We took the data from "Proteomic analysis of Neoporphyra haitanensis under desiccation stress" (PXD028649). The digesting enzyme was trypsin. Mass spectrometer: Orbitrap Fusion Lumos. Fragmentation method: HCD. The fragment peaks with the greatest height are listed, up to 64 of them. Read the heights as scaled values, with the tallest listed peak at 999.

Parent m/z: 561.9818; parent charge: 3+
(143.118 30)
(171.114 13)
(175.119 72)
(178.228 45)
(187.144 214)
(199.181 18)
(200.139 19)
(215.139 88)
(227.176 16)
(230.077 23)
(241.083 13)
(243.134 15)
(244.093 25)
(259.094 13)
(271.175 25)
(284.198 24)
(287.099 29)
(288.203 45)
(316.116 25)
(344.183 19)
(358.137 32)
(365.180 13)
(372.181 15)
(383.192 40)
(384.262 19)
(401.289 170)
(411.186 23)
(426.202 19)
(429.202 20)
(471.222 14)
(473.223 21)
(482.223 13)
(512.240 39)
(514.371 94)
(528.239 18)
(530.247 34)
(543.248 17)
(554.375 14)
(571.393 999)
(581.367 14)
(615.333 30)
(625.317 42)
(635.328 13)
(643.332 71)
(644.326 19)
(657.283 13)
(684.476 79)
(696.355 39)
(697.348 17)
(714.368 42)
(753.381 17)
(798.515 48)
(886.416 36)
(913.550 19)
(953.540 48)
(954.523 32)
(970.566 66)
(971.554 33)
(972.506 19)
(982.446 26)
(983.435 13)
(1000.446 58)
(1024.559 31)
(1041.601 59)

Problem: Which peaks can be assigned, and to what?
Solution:
ion	m/z
y5+	571.393
a2+	187.144
y3+	401.289
y4+	514.371
b2+	215.139
y6+	684.476
y1+	175.119
b6+	643.332
y9+	970.566
y10+	1041.601
b10+	1000.446
y9-NH3+	953.540
y7+	798.515
y2+	288.203
b7+	714.368
b6-H2O+	625.317
b5-H2O+	512.240
b7-H2O+	696.355
b9+	886.416
b5+	530.247
int. AGDN	358.137
int. GL-CO	143.118
a6+	615.333
int. GDN	287.099
b10-H2O+	982.446
int. EEG	316.116
y2-NH3+	271.175
int. AGD	244.093
int. IGI	284.198
int. DN	230.077
b4+	473.223
int. LEEG	429.202
y8+	913.550
b3+	344.183
y3-NH3+	384.262
int. IL-CO	199.181
b8-H2O+	753.381
int. IL	227.176
int. LE	243.134
y5-NH3+	554.375
int. GL	171.114
int. EE	259.094
b10-NH3+	983.435
int. EE-H2O	241.083

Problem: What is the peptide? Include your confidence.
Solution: TLEEGLAGDNIGILLR
Match confidence: 99%

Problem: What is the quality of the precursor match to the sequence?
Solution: Compared with the calculated m/z (561.9807), the error amounts to +1.9 ppm.

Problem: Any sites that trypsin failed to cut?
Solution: Zero missed sites.

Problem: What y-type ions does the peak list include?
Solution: y1, y2, y3, y4, y5, y6, y7, y8, y9 and y10.

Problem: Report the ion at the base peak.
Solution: The ion y5+ gives the peak at m/z 571.393; it corresponds to the last 5 residues (GILLR), charge 1+.